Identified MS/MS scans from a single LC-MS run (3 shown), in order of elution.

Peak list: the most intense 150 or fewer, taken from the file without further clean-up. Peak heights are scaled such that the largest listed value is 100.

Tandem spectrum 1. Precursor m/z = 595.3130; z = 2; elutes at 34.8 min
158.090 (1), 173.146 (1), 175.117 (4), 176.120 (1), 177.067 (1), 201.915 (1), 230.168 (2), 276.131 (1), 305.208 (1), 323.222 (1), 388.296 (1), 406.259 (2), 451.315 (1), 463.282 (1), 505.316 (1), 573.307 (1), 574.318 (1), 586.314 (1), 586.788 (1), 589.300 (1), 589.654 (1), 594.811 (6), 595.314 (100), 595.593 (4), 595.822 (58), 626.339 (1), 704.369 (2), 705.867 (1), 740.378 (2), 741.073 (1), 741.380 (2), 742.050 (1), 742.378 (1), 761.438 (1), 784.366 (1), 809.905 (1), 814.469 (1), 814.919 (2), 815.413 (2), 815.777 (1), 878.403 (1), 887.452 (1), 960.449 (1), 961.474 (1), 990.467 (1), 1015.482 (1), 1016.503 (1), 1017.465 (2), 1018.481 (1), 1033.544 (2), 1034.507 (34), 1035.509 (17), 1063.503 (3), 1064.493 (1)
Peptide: [+304.2071]-TGYNFQR - 0.99
Molecular formula: C47[13C]7H81N13[15N]2O15; Calculated monoisotopic mass: 1188.6212 Da; Explained intensity: 43%
Ion assignments:
ion	m/z
y1-NH3	158.090
y1	175.117
y1 isotope	176.120
b1	406.259
b2	463.282
prec-H2O++	586.314
prec-NH3++	586.788
prec++	595.314
b3	626.339
b4	740.378
b4 isotope	741.380
b4 2nd isotope	742.378
y6	784.366
b5	887.452

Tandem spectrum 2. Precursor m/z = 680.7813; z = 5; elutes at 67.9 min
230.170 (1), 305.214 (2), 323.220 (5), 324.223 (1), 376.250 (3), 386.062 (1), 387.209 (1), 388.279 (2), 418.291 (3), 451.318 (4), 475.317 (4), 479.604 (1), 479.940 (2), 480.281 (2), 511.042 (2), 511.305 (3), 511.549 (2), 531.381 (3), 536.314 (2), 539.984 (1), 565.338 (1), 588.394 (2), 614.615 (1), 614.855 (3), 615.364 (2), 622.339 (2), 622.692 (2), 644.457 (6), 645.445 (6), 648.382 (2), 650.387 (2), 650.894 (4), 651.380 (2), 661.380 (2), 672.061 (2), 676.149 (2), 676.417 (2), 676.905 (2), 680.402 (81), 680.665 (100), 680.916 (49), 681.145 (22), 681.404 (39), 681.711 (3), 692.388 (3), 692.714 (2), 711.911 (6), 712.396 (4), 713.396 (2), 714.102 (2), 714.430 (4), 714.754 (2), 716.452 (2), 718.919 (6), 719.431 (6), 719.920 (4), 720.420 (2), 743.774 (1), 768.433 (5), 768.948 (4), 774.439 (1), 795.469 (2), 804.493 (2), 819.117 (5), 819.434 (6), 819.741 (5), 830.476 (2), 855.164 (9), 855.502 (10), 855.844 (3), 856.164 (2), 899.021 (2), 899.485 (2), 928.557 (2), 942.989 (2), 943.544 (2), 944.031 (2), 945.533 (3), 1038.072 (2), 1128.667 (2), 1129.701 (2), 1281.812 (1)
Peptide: [+304.2071]-AVLGANDPEK[+304.2071]NFLTTAIRPHGIFGPR - 0.90
Molecular formula: C142[13C]14H249N39[15N]4O41; Calculated monoisotopic mass: 3398.9072 Da; Explained intensity: 7%
Ion assignments:
ion	m/z
whole tag	305.214
b1	376.250
b2	475.317
b3	588.394
y12++	661.380
y13++	711.911
b5	716.452
y17+++	743.774
y14++	768.433
y19+++	819.117
b7	945.533

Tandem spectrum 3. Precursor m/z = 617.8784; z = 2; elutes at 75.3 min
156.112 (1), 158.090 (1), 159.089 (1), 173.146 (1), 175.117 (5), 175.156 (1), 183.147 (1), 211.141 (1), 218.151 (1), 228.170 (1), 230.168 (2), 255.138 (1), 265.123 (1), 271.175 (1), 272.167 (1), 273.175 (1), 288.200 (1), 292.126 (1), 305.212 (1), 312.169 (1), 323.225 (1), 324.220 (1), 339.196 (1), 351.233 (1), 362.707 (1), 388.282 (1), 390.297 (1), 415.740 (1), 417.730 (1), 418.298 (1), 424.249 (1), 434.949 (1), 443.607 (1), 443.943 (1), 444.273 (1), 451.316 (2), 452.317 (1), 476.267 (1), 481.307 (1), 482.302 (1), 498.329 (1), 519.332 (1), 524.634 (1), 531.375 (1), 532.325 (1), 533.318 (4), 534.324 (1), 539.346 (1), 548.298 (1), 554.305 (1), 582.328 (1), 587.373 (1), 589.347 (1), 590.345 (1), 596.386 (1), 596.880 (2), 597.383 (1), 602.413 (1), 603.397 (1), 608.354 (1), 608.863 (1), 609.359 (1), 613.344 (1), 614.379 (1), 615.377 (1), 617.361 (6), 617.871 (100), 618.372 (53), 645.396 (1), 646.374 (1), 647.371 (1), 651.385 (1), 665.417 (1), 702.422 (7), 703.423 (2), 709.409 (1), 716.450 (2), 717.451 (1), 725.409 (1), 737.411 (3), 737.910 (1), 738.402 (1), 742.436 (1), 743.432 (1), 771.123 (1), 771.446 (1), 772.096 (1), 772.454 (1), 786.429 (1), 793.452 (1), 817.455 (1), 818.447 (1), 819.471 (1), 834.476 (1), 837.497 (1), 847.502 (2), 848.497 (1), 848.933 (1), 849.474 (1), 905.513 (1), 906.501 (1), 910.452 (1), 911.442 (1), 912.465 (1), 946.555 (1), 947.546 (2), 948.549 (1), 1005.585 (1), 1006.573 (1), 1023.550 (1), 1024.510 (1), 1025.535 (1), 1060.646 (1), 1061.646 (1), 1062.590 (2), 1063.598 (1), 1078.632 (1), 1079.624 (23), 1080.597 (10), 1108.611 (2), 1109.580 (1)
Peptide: [+304.2071]-LDGFPLLR - 0.90
Molecular formula: C52[13C]7H96N12[15N]2O14; Calculated monoisotopic mass: 1233.7406 Da; Explained intensity: 68%
Ion assignments:
ion	m/z
y1-NH3	158.090
y1	175.117
y2-NH3	271.175
y2	288.200
whole tag	305.212
a1	390.297
b1	418.298
y4-NH3	481.307
y4	498.329
b2	533.318
b2 isotope	534.324
b3	590.345
prec-H2O++	608.863
prec++	617.871
prec++ isotope	618.372
y5	645.396
y6	702.422
y6 isotope	703.423
b4	737.411
y7	817.455
b5	834.476
b6	947.546
b6 isotope	948.549
b7	1060.646
b7 isotope	1061.646

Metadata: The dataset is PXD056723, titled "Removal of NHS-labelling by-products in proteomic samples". The study covers Homo sapiens and Bos taurus. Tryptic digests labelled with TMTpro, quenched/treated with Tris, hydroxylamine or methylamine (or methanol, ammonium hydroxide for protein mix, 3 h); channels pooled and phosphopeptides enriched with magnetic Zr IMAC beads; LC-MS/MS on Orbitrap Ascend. The protease used was trypsin. The instrument was Orbitrap Ascend, and the fragmentation method was HCD.